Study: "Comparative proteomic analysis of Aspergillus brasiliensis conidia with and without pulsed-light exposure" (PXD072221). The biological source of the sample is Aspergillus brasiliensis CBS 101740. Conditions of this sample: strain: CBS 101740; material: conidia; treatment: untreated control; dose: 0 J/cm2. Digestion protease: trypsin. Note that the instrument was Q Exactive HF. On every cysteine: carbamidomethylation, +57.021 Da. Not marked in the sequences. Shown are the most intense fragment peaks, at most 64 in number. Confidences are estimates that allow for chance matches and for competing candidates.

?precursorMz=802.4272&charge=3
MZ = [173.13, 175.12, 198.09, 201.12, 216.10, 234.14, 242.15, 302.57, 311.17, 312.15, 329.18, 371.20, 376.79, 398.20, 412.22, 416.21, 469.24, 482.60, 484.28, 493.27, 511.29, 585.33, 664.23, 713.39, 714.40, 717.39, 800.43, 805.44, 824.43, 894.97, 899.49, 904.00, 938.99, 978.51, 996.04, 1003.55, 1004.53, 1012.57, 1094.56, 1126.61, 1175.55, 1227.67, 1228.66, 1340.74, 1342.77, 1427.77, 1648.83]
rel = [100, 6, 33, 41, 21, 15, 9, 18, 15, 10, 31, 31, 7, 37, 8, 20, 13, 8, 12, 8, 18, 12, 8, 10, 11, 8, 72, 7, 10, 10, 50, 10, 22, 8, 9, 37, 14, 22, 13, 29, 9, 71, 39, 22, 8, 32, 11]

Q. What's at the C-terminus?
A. Lysine (K)

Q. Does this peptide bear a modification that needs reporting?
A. No modifications to list.

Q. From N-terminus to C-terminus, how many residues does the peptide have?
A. The peptide is 23 residues long.

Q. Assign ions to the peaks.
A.
* 173.13 = a2
* 198.09 = QS-H2O internal
* 201.12 = b2
* 216.10 = QS internal
* 234.14 = y2
* 242.15 = IQ internal
* 311.17 = b3-H2O
* 312.15 = b3-NH3
* 329.18 = b3
* 371.20 = y3
* 398.20 = b4-H2O
* 416.21 = b4
* 484.28 = y4
* 511.29 = b5-H2O
* 585.33 = y5
* 713.39 = y6
* 714.40 = y13²⁺
* 800.43 = y7
* 824.43 = y15²⁺
* 894.97 = y17-NH3²⁺
* 899.49 = y8
* 938.99 = y18²⁺
* 978.51 = b10
* 1012.57 = y9
* 1094.56 = y21-NH3²⁺
* 1126.61 = y10
* 1227.67 = y11
* 1340.74 = y12
* 1427.77 = y13

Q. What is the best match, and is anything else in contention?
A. SIQSIASAGYSITNLVSQTLHSK (prob. 99%)

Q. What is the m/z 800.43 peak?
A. The ion y7 accounts for m/z 800.43: the last 7 residues (SQTLHSK), charge 1+.

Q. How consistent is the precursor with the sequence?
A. The deviation from the calculated m/z of 802.4272 is 0.0 ppm.